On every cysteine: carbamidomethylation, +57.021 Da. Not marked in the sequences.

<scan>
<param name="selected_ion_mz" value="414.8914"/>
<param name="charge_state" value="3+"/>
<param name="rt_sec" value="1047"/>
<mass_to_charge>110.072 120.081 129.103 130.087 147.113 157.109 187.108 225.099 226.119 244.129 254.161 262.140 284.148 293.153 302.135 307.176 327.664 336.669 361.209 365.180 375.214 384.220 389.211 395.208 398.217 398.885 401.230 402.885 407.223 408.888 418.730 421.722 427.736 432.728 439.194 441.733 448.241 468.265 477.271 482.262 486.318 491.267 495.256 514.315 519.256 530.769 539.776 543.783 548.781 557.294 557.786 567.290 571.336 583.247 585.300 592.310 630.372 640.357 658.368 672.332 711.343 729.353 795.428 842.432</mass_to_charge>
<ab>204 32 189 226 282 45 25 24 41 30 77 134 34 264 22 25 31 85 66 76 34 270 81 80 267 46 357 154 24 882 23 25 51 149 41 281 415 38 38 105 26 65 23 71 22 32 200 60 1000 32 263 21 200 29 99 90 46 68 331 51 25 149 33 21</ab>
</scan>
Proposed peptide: RPFLGSHSVDK (prob. 99%)
Monoisotopic mass: 1241.6517 Da
Error: +0.6 ppm
Cleavages seen: 10 of 10
Observed mass: 1241.652 Da
Order not shown by the fragments: none
Fragment ions: 110.072 Imm-H, 120.081 Imm-F, 129.103 y1-H2O, 130.087 y1-NH3, 147.113 y1, 187.108 internal-SV, 225.099 internal-SH, 244.129 y2-H2O, 254.161 b2, 262.140 y2, 284.148 y5-H2O(2+), 293.153 y5(2+), 302.135 internal-SVD, 327.664 y6-H2O(2+), 336.669 y6(2+), 361.209 y3, 365.180 y7(2+), 389.211 b7-H2O(2+), 398.217 b7(2+), 401.230 b3, 408.888 precursor-H2O(3+), 421.722 y8(2+), 432.728 b8-H2O(2+), 439.194 internal-HSVD, 441.733 b8(2+), 448.241 y4, 482.262 b9-H2O(2+), 486.318 a4, 491.267 b9(2+), 495.256 y9(2+), 514.315 b4, 539.776 b10-H2O(2+), 543.783 y10(2+), 548.781 b10(2+), 567.290 y5-H2O, 571.336 b5, 585.300 y5, 630.372 a6, 640.357 b6-H2O, 658.368 b6, 672.332 y6, 711.343 y7-H2O, 729.353 y7, 795.428 b7, 842.432 y8

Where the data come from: Dissociation method: HCD. Sample: chemically synthesised peptides.